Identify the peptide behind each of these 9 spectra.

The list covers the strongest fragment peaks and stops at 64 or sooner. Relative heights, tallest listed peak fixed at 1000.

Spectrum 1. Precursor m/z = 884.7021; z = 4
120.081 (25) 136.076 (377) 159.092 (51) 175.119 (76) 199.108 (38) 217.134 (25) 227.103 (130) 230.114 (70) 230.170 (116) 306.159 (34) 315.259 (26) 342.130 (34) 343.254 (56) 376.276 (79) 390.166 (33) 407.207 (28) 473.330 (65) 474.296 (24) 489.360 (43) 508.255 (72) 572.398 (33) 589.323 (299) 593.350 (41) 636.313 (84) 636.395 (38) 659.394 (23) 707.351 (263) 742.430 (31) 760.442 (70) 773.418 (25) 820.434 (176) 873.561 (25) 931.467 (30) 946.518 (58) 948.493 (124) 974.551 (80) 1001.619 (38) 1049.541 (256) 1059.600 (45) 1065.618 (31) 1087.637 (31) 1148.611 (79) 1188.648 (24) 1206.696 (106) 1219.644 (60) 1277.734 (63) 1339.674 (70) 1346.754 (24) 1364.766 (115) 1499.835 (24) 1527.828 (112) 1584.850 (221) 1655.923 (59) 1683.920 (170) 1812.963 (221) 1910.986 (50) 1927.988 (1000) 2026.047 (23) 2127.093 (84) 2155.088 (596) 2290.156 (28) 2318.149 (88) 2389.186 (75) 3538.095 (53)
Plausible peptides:
#1 (tmt)-IMDPYK(tmt)ASYGVEDPEYAVTQLAQTTMR (near certain)
Modified residues: a TMT 6/10/11-plex tag on the N-terminus and a TMT 6/10/11-plex tag on K6 | Chemical formula: C151[13C]8H249N35[15N]2O49S2 | Observed mass: 3534.779 Da
Fragment ions:
immonium Y	136.076
y1	175.119
int. PE-28	199.108
int. PE	227.103
int. TQ	230.114
tag ion	230.170
y2	306.159
a1	315.259
int. EDP	342.130
b1	343.254
int. PEY	390.166
y3	407.207
b2	474.296
y4	508.255
b3	589.323
y5	636.313
y6	707.351
y7	820.434
y8-17	931.467
y8	948.493
y9	1049.541
y10	1148.611
b6	1206.696
y11	1219.644
b7	1277.734
b8-18	1346.754
b8	1364.766
a9	1499.835
b9	1527.828
b10	1584.850
a11	1655.923
b11	1683.920
b12	1812.963
b13	1927.988

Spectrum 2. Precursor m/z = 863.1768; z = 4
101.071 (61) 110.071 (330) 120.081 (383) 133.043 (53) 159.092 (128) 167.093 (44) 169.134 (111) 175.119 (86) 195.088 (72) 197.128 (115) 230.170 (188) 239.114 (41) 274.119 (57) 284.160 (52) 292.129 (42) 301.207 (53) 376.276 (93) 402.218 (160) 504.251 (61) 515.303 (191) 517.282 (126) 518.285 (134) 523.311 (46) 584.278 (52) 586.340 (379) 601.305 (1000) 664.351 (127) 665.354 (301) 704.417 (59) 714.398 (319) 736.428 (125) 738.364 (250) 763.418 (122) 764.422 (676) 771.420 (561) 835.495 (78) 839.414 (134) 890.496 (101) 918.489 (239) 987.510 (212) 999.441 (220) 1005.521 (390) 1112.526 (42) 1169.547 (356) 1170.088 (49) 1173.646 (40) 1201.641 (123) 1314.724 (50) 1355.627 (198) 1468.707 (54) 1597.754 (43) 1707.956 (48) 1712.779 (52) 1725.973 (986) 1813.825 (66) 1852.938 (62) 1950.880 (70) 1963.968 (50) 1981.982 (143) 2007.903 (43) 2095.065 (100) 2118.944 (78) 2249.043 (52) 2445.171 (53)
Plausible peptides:
#1 (tmt)-GDLAQGFSPVIQGHTDELWGLC(cam)THPSQNR (near certain)
Modified residues: a TMT 6/10/11-plex tag on the N-terminus and carbamidomethylation on C22 | Chemical formula: C147[13C]4H230N43[15N]O47S | Observed mass: 3448.678 Da
Fragment ions:
immonium Q	101.071
immonium H	110.071
immonium F	120.081
immonium C(cam)	133.043
immonium W	159.092
int. GH-28	167.093
int. PV-28	169.134
y1	175.119
int. GH	195.088
int. PV	197.128
tag ion	230.170
int. HT	239.114
int. GFS-18	274.119
int. SPV	284.160
int. GFS	292.129
b2	402.218
y4	504.251
b3	515.303
y5-17	584.278
b4	586.340
y5	601.305
b5	714.398
y6	738.364
b6	771.420
y7	839.414
a7	890.496
b7	918.489
b8-18	987.510
y8	999.441
b8	1005.521
y9	1112.526
y10	1169.547
a10	1173.646
b10	1201.641
b11	1314.724
y11	1355.627
y12	1468.707
y13	1597.754
y14	1712.779
y15	1813.825
b16	1852.938
y16	1950.880
b17-18	1963.968
b17	1981.982
y17	2007.903
b18	2095.065
y18-17	2118.944
y19	2249.043
y21	2445.171

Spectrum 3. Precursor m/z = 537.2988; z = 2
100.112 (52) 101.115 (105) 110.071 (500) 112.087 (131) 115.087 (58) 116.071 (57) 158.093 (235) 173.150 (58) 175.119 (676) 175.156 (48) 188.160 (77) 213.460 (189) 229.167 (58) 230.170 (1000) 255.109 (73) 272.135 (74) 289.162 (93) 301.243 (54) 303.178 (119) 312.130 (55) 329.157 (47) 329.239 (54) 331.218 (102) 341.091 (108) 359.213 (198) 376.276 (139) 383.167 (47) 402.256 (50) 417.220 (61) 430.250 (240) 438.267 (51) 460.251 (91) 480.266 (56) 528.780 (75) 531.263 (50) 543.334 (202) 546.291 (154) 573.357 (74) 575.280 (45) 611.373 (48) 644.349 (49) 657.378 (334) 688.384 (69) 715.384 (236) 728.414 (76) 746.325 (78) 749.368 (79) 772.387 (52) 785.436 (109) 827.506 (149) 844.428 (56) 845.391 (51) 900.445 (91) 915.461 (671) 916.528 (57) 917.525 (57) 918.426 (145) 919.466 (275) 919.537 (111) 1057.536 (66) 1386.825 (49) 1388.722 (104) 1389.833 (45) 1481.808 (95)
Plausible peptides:
#1 (tmt)-EALNAGNR (near certain)
Modified residues: a TMT 6/10/11-plex tag on the N-terminus | Chemical formula: C41[13C]4H77N14[15N]O15 | Observed mass: 1072.583 Da
Fragment ions:
immonium R-17	112.087
y1-17	158.093
y1	175.119
tag ion	230.170
y2-17	272.135
y2	289.162
y3-17	329.157
a1	331.218
b1	359.213
a2	402.256
y4	417.220
b2	430.250
p-17^2+	528.780
y5	531.263
b3	543.334
y6	644.349
b4	657.378
y7	715.384
b5	728.414
b6	785.436

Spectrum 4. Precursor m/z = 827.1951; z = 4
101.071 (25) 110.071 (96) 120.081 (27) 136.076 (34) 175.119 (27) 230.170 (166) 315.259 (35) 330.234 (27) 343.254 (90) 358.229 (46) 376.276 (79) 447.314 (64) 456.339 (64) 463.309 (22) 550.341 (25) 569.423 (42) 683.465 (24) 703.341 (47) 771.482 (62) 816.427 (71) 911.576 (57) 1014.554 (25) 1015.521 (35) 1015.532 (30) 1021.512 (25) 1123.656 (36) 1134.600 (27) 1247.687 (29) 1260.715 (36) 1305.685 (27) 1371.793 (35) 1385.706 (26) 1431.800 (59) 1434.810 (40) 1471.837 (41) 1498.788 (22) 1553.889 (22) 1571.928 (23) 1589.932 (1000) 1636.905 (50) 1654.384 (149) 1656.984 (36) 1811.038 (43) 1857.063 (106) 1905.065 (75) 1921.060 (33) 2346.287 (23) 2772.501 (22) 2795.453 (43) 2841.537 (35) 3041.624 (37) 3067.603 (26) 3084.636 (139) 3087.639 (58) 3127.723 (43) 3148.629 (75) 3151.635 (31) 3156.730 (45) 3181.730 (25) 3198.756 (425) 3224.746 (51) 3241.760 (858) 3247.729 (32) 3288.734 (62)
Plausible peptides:
#1 (tmt)-QC(cam)ANLQAAIADAEQRGEM(ox)ALK(tmt)DAK(tmt) (very likely)
Modified residues: a TMT 6/10/11-plex tag on the N-terminus, carbamidomethylation on C2, oxidation on M18, a TMT 6/10/11-plex tag on K21 and a TMT 6/10/11-plex tag on K24 | Chemical formula: C130[13C]12H240N37[15N]3O45S2 | Observed mass: 3304.751 Da
Fragment ions:
immonium Q	101.071
tag ion	230.170
a1	330.234
b1	358.229
y1	376.276
y2	447.314
b4	703.341
b5	816.427
b7	1015.521
b11	1385.706
y11-64	1656.984
y13-64	1857.063
y13	1921.060
b22-64	2795.453

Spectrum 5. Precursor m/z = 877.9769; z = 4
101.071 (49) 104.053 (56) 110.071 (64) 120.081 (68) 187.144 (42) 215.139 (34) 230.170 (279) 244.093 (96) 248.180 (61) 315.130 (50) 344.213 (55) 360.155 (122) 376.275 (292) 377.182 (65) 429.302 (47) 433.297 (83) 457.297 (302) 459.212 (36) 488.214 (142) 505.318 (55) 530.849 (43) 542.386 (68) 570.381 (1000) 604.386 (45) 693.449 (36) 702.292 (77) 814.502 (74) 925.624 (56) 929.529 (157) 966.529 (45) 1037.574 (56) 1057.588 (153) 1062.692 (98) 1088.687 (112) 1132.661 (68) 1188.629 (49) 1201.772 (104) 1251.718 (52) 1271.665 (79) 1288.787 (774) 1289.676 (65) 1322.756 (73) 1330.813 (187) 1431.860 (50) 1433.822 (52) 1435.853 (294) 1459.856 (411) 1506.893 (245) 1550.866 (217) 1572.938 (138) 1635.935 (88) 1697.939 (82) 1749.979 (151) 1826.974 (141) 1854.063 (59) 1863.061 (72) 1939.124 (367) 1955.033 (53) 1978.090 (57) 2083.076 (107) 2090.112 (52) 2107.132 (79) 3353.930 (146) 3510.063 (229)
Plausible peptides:
#1 (tmt)-NLIPFDQMTIEDLNEAFPETK(tmt)LDK(tmt) (near certain)
Modified residues: a TMT 6/10/11-plex tag on the N-terminus, a TMT 6/10/11-plex tag on K21 and a TMT 6/10/11-plex tag on K24 | Chemical formula: C150[13C]12H257N32[15N]3O48S | Observed mass: 3507.878 Da
Fragment ions:
immonium Q	101.071
immonium M	104.053
immonium F	120.081
int. TI-28	187.144
int. TI	215.139
tag ion	230.170
int. DQ	244.093
int. NEA	315.130
b1	344.213
int. PFD	360.155
y1	376.275
a2	429.302
b2	457.297
int. TIED	459.212
int. PFDQ	488.214
a3	542.386
b3	570.381
y3	604.386
b5	814.502
b6	929.529
b7	1057.588
y5	1062.692
b8	1188.629
b9-18	1271.665
y7	1288.787
b9	1289.676
y8	1435.853
y9	1506.893
y10	1635.935
y11	1749.979
y12	1863.061
y13	1978.090
y14-17	2090.112
y14	2107.132

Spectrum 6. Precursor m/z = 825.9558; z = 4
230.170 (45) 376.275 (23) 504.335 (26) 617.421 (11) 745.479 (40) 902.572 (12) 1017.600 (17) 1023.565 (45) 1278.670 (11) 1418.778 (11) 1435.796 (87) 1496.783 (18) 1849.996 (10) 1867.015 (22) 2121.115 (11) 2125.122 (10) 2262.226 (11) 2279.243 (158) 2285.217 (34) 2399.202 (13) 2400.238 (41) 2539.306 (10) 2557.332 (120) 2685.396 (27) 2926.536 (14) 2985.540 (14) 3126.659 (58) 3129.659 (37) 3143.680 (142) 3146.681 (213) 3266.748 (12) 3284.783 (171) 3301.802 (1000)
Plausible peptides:
#1 (tmt)-K(tmt)SVEDRFDQQK(tmt)NDYDQLQK(tmt) (very likely)
Modified residues: a TMT 6/10/11-plex tag on the N-terminus, a TMT 6/10/11-plex tag on K1, a TMT 6/10/11-plex tag on K11 and a TMT 6/10/11-plex tag on K19 | Chemical formula: C133[13C]16H238N34[15N]4O45 | Observed mass: 3299.794 Da
Fragment ions:
tag ion	230.170
y1	376.275
y2	504.335
y3	617.421
y4	745.479
b4	902.572
b5	1017.600
y6	1023.565
b15^2+	1278.670
b8-17	1418.778
b8	1435.796
b15-17	2539.306

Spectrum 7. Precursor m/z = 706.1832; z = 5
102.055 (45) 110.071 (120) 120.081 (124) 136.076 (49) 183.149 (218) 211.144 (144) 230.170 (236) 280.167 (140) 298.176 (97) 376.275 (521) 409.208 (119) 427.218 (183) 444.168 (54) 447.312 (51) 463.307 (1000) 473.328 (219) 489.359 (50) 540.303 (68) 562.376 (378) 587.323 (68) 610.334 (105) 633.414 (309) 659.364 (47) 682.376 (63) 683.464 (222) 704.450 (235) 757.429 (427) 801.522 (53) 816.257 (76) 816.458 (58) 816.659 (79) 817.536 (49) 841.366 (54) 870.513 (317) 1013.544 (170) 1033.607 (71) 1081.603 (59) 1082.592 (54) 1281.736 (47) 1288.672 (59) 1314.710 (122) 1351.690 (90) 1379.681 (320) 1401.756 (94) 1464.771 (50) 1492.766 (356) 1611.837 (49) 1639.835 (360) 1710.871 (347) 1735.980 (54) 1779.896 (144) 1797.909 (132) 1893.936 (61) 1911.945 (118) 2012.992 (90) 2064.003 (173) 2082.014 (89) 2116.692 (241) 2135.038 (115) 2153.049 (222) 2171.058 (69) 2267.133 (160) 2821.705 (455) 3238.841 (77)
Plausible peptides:
#1 (tmt)-EVEAVIPDHC(cam)IFASNTSALPISEIAAVSK(tmt) (near certain)
Modified residues: a TMT 6/10/11-plex tag on the N-terminus, carbamidomethylation on C10 and a TMT 6/10/11-plex tag on K29 | Chemical formula: C151[13C]8H258N36[15N]2O49S | Observed mass: 3525.880 Da
Fragment ions:
immonium E	102.055
immonium H	110.071
immonium F	120.081
int. IP-28	183.149
int. IP	211.144
tag ion	230.170
int. PIS-18	280.167
int. PIS	298.176
y1	376.275
int. PISE	427.218
y2	463.307
int. PISEI	540.303
y3	562.376
b3	587.323
b9^2+	610.334
y4	633.414
y5	704.450
b5	757.429
y6	817.536
b6	870.513
y8	1033.607
b8	1082.592
a10	1351.690
b10	1379.681
a11	1464.771
b11	1492.766
a12	1611.837
b12	1639.835
b13	1710.871
b14-18	1779.896
b14	1797.909
b15-18	1893.936
b15	1911.945
b16	2012.992
b17-18	2082.014
b18-18	2153.049
b18	2171.058
b19-17	2267.133

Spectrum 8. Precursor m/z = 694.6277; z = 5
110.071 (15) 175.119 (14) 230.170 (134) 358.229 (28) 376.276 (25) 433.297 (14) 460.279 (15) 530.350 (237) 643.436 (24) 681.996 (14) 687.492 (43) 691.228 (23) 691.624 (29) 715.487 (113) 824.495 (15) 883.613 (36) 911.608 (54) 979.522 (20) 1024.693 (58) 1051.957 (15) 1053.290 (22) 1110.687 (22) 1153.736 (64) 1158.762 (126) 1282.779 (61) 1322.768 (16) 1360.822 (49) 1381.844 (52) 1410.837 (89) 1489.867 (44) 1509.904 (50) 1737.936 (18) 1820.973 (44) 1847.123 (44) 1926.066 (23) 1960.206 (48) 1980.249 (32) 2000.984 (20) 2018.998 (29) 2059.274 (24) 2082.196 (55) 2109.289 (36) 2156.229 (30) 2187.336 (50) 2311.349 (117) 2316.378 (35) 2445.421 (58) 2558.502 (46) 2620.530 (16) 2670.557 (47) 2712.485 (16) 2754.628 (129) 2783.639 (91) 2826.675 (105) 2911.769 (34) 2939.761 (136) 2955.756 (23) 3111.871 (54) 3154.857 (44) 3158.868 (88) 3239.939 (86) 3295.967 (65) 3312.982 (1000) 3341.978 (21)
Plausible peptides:
#1 (tmt)-QK(tmt)PVLEEQVIK(tmt)ESDASK(tmt)IPGK(tmt) (near certain)
Modified residues: a TMT 6/10/11-plex tag on the N-terminus, a TMT 6/10/11-plex tag on K2, a TMT 6/10/11-plex tag on K11, a TMT 6/10/11-plex tag on K17 and a TMT 6/10/11-plex tag on K21 | Chemical formula: C142[13C]20H275N32[15N]5O44 | Observed mass: 3468.102 Da
Fragment ions:
tag ion	230.170
b1	358.229
y1	376.276
y2	433.297
y3	530.350
y4	643.436
a2	687.492
p-17^5+	691.228
b2	715.487
a4	883.613
b4	911.608
b5	1024.693
b6	1153.736
y7	1158.762
b7	1282.779
y9	1360.822
b8	1410.837
y10	1489.867
b9	1509.904
y11	1847.123
y12	1960.206
b11	1980.249
y13	2059.274
b12	2109.289
y14	2187.336
b14	2311.349
y15	2316.378
y16	2445.421
y17	2558.502
y19	2754.628
b17	2826.675
a18	2911.769
b18	2939.761
y20	3111.871

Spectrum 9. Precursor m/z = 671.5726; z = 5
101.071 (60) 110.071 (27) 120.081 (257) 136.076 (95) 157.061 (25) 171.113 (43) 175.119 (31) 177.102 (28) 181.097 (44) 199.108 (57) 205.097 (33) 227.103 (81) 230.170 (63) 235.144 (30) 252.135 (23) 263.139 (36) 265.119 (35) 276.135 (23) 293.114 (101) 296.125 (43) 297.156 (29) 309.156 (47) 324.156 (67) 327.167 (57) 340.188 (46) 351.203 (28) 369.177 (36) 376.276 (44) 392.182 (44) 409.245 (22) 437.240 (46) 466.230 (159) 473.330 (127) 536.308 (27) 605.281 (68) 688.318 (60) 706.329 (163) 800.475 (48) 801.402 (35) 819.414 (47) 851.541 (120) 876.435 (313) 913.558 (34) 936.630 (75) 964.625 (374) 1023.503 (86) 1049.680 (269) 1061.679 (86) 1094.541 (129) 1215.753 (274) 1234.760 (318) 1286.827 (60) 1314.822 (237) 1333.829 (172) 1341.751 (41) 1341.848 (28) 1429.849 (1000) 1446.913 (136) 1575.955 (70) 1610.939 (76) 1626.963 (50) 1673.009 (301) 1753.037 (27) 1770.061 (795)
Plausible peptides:
#1 (tmt)-DMETIGFAVYEVPPELVGQPAVHLK(tmt)R (near certain)
Modified residues: a TMT 6/10/11-plex tag on the N-terminus and a TMT 6/10/11-plex tag on K25 | Chemical formula: C148[13C]8H247N35[15N]2O42S | Observed mass: 3352.827 Da
Fragment ions:
immonium Q	101.071
immonium H	110.071
immonium F	120.081
immonium Y	136.076
int. IG	171.113
y1	175.119
int. GF-28	177.102
int. PE-28	199.108
int. GF	205.097
int. PE	227.103
tag ion	230.170
int. VY-28	235.144
int. VY	263.139
int. YE-28	265.119
int. GFA	276.135
int. YE	293.114
int. QPA	297.156
int. PPE	324.156
int. PEL	340.188
int. VYE	392.182
int. PPEL	437.240
int. PPELV	536.308
b3	605.281
b4-18	688.318
b4	706.329
b5-18	801.402
b5	819.414
b6	876.435
b7	1023.503
y7	1049.680
b8	1094.541
y9	1234.760
y10	1333.829
y11	1446.913
y12	1575.955
y13	1673.009
y14-17	1753.037
y14	1770.061

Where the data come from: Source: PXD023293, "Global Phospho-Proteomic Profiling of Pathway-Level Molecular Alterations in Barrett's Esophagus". The sample was sourced from Homo sapiens. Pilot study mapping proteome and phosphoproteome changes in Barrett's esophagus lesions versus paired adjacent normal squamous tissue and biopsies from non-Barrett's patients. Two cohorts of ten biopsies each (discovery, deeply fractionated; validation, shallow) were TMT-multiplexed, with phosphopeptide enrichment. Proteins were subjected to digestion with trypsin. Spectrometer: Q Exactive HF-X. These are deconvoluted peaks, so an ion of higher charge, the precursor included, can appear at its 1+ m/z.